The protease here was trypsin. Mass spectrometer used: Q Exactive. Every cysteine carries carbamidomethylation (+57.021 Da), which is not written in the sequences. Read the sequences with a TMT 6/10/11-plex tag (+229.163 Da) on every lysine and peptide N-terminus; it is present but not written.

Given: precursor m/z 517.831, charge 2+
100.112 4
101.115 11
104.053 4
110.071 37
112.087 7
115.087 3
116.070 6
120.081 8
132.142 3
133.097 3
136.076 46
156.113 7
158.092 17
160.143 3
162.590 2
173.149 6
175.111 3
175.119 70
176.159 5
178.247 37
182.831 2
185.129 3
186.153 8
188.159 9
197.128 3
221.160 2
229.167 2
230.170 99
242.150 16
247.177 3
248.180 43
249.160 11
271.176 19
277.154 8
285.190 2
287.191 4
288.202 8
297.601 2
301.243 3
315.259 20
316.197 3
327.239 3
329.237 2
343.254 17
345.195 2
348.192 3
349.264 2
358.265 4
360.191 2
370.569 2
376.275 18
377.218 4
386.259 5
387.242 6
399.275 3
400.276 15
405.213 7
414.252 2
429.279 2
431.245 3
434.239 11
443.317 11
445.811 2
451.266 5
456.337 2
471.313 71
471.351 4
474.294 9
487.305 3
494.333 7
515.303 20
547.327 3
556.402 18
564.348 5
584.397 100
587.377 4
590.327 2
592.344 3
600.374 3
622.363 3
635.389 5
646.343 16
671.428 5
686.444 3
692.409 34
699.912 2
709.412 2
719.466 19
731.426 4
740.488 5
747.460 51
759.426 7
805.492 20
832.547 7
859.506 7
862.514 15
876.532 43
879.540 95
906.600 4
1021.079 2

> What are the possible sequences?
#1 IGALYIR, 99%

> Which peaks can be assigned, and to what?
* 584.397 = b4
* 230.170 = tag ion
* 471.313 = b3
* 175.119 = y1
* 747.460 = b5
* 136.076 = immonium Y
* 692.409 = y6
* 315.259 = a1
* 719.466 = a5
* 271.176 = y2-NH3
* 556.402 = a4
* 343.254 = b1
* 158.092 = y1-NH3
* 242.150 = int. GAL
* 400.276 = b2
* 434.239 = y3-NH3
* 443.317 = a3
* 288.202 = y2
* 112.087 = immonium R-NH3
* 405.213 = int. GALY
* 564.348 = y4
* 635.389 = y5
* 451.266 = y3
* 547.327 = y4-NH3
* 348.192 = int. ALY

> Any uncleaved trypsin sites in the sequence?
Missed cleavages: none.

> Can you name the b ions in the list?
b1, b2, b3, b4 and b5.

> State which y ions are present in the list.
y1, y2, y3, y4, y5 and y6.

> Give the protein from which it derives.
Selenocysteine lyase (SCLY, Q96I15), residues 265 to 271.